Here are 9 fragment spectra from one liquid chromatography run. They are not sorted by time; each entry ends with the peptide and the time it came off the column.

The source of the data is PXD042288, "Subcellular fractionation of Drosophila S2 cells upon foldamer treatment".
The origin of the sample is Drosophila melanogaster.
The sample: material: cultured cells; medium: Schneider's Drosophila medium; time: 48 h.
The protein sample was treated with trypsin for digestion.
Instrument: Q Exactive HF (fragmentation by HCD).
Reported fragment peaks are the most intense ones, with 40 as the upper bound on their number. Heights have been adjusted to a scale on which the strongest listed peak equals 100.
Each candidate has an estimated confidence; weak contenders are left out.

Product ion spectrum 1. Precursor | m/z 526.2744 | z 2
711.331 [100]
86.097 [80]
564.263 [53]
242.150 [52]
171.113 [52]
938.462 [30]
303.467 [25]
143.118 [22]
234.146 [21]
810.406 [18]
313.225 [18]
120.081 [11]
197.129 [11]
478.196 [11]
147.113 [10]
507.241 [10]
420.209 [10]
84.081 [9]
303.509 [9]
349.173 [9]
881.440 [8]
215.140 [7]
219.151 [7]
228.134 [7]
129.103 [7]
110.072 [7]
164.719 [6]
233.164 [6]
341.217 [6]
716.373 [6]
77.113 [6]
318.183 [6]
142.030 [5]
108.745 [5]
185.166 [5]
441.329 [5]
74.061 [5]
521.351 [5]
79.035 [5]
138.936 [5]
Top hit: LGAVFGSADSK
ID confidence: 0.99
Annotated peaks: 84.081 [imm(K-NH3)] | 86.097 [imm(L/I)] | 120.081 [imm(F)] | 129.103 [y1-H2O] | 143.118 [a2] | 147.113 [y1] | 171.113 [b2] | 228.134 [GAV internal] | 234.146 [y2] | 242.150 [b3] | 313.225 [a4] | 318.183 [AVF internal] | 341.217 [b4] | 349.173 [y3] | 420.209 [y4] | 507.241 [y5] | 564.263 [y6] | 711.331 [y7] | 810.406 [y8] | 881.440 [y9] | 938.462 [y10]
Recorded at 35.7 min

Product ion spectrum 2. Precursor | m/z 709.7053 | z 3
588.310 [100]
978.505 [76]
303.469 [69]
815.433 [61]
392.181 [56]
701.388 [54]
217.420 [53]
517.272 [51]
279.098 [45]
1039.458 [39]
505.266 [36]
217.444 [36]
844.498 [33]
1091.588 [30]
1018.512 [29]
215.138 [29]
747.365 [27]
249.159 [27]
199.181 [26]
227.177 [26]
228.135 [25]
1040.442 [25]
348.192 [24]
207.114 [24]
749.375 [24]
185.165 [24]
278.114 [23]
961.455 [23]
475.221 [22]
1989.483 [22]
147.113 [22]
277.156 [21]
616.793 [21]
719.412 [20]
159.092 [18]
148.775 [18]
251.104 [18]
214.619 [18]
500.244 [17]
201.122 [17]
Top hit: YDLILTSETIYNIANQQK
ID confidence: 0.99
Annotated peaks: 147.113 [y1] | 199.181 [LI-CO internal] | 215.138 [LT internal] | 227.177 [LI internal] | 228.135 [NI internal] | 249.159 [IY-CO internal] | 251.104 [a2] | 277.156 [IY internal] | 278.114 [YN internal] | 279.098 [b2] | 392.181 [b3] | 500.244 [y4-NH3] | 505.266 [b4] | 517.272 [y4] | 588.310 [y5] | 701.388 [y6] | 815.433 [y7] | 978.505 [y8] | 1018.512 [b9-H2O] | 1091.588 [y9]
Recorded at 62.2 min

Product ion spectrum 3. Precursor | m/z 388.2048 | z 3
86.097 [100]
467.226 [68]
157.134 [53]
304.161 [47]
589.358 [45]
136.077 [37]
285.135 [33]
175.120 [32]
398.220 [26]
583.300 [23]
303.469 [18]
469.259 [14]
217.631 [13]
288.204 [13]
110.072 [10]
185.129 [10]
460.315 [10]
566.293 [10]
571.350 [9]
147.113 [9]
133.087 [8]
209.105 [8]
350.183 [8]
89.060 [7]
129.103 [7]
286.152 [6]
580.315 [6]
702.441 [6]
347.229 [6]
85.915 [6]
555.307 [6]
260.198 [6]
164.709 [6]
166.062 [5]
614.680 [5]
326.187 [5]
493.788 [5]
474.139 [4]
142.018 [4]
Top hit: FHLANIYER
ID confidence: 0.99
Annotated peaks: 86.097 [imm(L/I)] | 110.072 [imm(H)] | 136.077 [imm(Y)] | 157.134 [LA-CO internal] | 175.120 [y1] | 185.129 [LA internal] | 285.135 [b2] | 286.152 [y2-H2O] | 304.161 [y2] | 398.220 [b3] | 467.226 [y3] | 469.259 [b4] | 555.307 [a5] | 580.315 [y4] | 583.300 [b5]
Recorded at 40.8 min

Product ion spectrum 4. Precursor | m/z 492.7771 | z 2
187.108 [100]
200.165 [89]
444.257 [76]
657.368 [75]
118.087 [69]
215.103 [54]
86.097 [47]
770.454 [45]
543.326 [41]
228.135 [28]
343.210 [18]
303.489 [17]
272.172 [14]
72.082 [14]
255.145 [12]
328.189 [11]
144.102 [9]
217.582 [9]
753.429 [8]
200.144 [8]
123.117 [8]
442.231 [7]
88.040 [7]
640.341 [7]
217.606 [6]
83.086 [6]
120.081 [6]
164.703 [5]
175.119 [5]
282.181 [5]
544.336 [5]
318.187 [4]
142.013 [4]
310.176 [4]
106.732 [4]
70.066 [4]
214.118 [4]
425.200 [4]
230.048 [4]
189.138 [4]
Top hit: DVLNVTAPR
ID confidence: 0.99
Annotated peaks: 70.066 [imm(P)] | 72.082 [imm(V)] | 86.097 [imm(L/I)] | 88.040 [a1] | 175.119 [y1] | 187.108 [a2] | 214.118 [y4-NH3²⁺] | 215.103 [b2] | 228.135 [LN internal] | 255.145 [y2-NH3] | 272.172 [y2] | 310.176 [b3-H2O] | 328.189 [b3] | 343.210 [y3] | 425.200 [b4-NH3] | 442.231 [b4] | 444.257 [y4] | 543.326 [y5] | 640.341 [y6-NH3] | 657.368 [y6] | 753.429 [y7-NH3] | 770.454 [y7]
Recorded at 39.7 min

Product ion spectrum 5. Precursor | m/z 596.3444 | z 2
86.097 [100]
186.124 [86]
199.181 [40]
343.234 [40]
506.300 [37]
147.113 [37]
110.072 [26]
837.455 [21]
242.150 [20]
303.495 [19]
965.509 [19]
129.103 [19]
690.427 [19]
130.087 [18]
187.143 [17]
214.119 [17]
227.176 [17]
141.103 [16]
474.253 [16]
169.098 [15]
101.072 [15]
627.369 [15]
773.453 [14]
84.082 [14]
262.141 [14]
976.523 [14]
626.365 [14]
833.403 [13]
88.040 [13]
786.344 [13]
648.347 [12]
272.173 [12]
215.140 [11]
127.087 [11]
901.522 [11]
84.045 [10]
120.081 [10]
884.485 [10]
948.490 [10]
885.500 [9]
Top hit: LLQM(+15.99)AIYPVK
ID confidence: 0.99
Annotated peaks: 84.045 [imm(Q-NH3)] | 84.082 [imm(K-NH3)] | 86.097 [imm(L/I)] | 101.072 [imm(Q)] | 129.103 [y1-H2O] | 130.087 [y1-NH3] | 147.113 [y1] | 199.181 [a2] | 227.176 [b2] | 242.150 [LQ internal] | 343.234 [y3] | 506.300 [y4] | 690.427 [y6] | 773.453 [y7-CH4SO] | 837.455 [y7] | 901.522 [y8-CH4SO] | 948.490 [y8-NH3] | 965.509 [y8]
Recorded at 43.2 min

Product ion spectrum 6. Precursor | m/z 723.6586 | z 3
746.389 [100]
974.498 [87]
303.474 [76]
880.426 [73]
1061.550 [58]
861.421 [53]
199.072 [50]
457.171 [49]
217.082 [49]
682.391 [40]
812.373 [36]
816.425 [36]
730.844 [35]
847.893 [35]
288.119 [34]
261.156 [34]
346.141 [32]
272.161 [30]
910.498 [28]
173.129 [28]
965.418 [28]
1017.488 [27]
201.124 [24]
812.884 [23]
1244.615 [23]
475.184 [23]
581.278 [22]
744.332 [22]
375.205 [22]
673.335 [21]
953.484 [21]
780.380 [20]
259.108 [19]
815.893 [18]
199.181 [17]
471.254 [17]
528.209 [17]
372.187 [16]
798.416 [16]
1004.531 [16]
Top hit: (-17.03)-QFSEAYDTNLHPM(+15.99)EFVNK
ID confidence: 0.99
Annotated peaks: 259.108 [b2] | 261.156 [y2] | 288.119 [SEA internal] | 346.141 [b3] | 457.171 [b4-H2O] | 475.184 [b4] | 528.209 [b5-H2O] | 673.335 [y11²⁺] | 730.844 [y12²⁺] | 780.380 [y13-CH4SO²⁺] | 812.373 [y13²⁺] | 815.893 [y14-CH4SO²⁺] | 816.425 [y7-CH4SO] | 847.893 [y14²⁺] | 880.426 [y7] | 953.484 [y8-CH4SO] | 1017.488 [y8] | 1244.615 [y10]
Probably co-isolated: SLGNVIDPM(+15.99)DVIR (2+), giving 201.124 [b2] | 372.187 [b4] | 471.254 [b5] | 746.389 [y6] | 861.421 [y7] | 974.498 [y8]
Recorded at 52.7 min

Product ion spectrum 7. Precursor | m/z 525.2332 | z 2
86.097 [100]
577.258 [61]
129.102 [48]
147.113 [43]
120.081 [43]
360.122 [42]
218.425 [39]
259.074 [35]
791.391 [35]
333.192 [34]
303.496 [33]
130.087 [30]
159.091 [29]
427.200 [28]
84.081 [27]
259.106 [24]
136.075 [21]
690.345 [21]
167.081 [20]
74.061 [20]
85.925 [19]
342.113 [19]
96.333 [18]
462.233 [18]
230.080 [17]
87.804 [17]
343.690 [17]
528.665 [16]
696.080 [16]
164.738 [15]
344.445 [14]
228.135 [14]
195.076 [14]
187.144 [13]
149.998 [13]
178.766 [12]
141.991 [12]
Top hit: (-17.03)-QM(+15.99)TLDEWK
ID confidence: 0.99
Annotated peaks: 74.061 [imm(T)] | 84.081 [imm(K-NH3)] | 86.097 [imm(L/I)] | 129.102 [y1-H2O] | 130.087 [y1-NH3] | 147.113 [y1] | 159.091 [imm(W)] | 195.076 [b2-CH4SO] | 259.074 [b2] | 333.192 [y2] | 342.113 [b3-H2O] | 360.122 [b3] | 462.233 [y3] | 577.258 [y4] | 690.345 [y5] | 791.391 [y6]
Recorded at 47.1 min

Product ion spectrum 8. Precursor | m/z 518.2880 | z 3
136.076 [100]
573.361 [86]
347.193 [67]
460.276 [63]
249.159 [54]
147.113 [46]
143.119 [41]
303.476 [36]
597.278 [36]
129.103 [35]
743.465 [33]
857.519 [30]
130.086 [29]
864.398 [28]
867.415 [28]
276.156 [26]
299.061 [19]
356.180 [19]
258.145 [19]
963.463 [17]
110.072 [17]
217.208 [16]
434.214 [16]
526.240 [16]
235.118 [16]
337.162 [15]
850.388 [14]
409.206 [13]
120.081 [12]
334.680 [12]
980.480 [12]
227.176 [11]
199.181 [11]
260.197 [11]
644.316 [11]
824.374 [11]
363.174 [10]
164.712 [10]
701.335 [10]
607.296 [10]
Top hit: YPHQAVNGLLLAEK
ID confidence: 0.99
Annotated peaks: 110.072 [imm(H)] | 129.103 [y1-H2O] | 130.086 [y1-NH3] | 136.076 [imm(Y)] | 147.113 [y1] | 199.181 [LL-CO internal] | 227.176 [LL internal] | 235.118 [PH internal] | 258.145 [y2-H2O] | 276.156 [y2] | 337.162 [HQA internal] | 347.193 [y3] | 434.214 [b8²⁺] | 460.276 [y4] | 526.240 [b4] | 573.361 [y5] | 597.278 [b5] | 743.465 [y7] | 850.388 [b8-NH3] | 857.519 [y8] | 867.415 [b8] | 963.463 [b9-NH3]
Recorded at 42.0 min

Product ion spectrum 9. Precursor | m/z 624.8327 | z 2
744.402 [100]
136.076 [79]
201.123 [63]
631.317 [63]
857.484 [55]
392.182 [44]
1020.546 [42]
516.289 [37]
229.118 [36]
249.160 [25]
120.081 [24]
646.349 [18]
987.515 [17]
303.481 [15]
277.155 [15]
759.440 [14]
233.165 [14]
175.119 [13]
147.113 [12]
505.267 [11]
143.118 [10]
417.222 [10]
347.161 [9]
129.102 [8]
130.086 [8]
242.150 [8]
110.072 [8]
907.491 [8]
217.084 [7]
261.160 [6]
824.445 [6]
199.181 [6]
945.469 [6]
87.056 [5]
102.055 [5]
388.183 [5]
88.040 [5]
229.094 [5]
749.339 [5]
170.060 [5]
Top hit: DIYLIDVNQR
ID confidence: 0.99
Annotated peaks: 87.056 [imm(N)] | 88.040 [a1] | 136.076 [imm(Y)] | 175.119 [y1] | 201.123 [a2] | 229.118 [b2] | 249.160 [IY-CO internal] | 277.155 [IY internal] | 392.182 [b3] | 417.222 [y3] | 505.267 [b4] | 516.289 [y4] | 631.317 [y5] | 744.402 [y6] | 857.484 [y7] | 1020.546 [y8]
Recorded at 52.1 min